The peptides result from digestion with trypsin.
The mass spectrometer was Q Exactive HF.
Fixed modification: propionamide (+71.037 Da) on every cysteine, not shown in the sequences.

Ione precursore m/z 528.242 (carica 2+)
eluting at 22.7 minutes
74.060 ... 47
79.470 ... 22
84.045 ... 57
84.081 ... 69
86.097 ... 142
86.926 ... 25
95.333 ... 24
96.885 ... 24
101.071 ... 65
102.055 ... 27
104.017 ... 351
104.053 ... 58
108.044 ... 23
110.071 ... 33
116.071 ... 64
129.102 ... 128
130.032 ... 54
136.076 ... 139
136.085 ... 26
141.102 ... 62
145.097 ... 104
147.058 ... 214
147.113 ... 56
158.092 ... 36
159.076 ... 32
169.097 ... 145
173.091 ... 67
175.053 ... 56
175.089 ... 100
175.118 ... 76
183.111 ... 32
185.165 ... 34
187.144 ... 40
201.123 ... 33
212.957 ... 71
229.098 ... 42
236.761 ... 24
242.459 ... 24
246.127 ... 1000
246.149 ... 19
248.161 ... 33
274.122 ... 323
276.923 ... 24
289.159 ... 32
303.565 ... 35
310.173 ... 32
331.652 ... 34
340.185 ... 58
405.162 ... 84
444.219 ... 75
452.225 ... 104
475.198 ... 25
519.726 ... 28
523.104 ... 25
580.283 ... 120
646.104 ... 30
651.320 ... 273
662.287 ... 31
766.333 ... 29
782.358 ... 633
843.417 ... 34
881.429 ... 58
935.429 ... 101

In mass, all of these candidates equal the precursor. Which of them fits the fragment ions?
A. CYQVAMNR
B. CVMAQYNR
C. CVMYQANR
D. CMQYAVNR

B, which is CVMAQYNR. Number of matched b and y ions: 4 for A, 9 for B, 7 for C and 3 for D.

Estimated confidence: firm, 99%
Peak annotations: 175.118 = y1, 289.159 = y2, 452.225 = y3, 580.283 = y4, 651.320 = y5, 782.358 = y6, 881.429 = y7, 274.122 = b2, 405.162 = b3, 158.092 = y1-NH3, 147.058 = a1, 246.127 = a2, 519.726 = precursor-NH3^2, 84.045 = immonium Q-NH3, 101.071 = immonium Q, 104.053 = immonium M, 136.076 = immonium Y